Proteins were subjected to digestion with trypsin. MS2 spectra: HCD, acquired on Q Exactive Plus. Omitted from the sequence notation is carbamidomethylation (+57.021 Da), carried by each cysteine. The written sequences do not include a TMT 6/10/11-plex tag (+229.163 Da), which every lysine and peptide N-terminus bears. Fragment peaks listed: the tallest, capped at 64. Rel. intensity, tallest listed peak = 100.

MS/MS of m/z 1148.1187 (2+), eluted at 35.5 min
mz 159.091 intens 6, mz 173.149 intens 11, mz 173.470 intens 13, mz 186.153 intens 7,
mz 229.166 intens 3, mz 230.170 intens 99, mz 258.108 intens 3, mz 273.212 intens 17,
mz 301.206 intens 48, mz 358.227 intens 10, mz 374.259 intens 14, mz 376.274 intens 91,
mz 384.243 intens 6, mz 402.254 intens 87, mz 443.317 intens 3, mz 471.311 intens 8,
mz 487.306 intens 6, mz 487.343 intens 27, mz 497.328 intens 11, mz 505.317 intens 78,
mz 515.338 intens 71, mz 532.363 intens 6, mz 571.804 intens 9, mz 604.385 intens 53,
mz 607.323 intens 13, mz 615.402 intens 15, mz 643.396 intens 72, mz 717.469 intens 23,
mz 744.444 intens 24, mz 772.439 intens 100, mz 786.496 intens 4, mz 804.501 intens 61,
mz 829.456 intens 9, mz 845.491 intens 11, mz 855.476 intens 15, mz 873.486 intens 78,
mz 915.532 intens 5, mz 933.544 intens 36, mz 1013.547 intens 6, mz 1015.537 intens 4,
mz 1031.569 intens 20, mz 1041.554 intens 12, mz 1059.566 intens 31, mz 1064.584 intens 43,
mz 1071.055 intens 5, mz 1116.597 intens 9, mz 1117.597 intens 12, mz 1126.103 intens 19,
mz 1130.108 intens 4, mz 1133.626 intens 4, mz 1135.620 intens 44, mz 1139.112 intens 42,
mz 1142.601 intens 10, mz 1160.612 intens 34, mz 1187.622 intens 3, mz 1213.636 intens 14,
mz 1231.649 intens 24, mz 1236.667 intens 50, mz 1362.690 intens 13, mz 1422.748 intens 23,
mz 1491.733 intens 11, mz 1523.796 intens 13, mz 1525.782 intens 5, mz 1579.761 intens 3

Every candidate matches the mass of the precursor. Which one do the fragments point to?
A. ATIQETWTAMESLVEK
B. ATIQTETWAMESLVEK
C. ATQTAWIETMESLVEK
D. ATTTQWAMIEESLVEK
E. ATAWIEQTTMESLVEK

A = ATIQETWTAMESLVEK. The number of matched b and y ions is 22 for A, 19 for B, 12 for C, 10 for D and 13 for E.

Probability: 99%
Marked peaks: 376.274 = y1; 505.317 = y2; 604.385 = y3; 717.469 = y4; 804.501 = y5; 933.544 = y6; 1064.584 = y7; 1135.620 = y8; 1236.667 = y9; 1422.748 = y10; 1523.796 = y11; 301.206 = b1; 402.254 = b2; 515.338 = b3; 643.396 = b4; 772.439 = b5; 873.486 = b6; 1059.566 = b7; 1160.612 = b8; 1231.649 = b9; 1362.690 = b10; 1491.733 = b11; 487.306 = y2-H2O; 786.496 = y5-H2O; 915.532 = y6-H2O; 384.243 = b2-H2O; 497.328 = b3-H2O; 855.476 = b6-H2O; 1041.554 = b7-H2O; 1142.601 = b8-H2O; 1213.636 = b9-H2O; 273.212 = a1; 374.259 = a2; 487.343 = a3; 615.402 = a4; 744.444 = a5; 845.491 = a6; 1031.569 = a7; 1139.112 = parent-H2O++; 258.108 = QE internal; 159.091 = immonium W; 230.170 = whole tag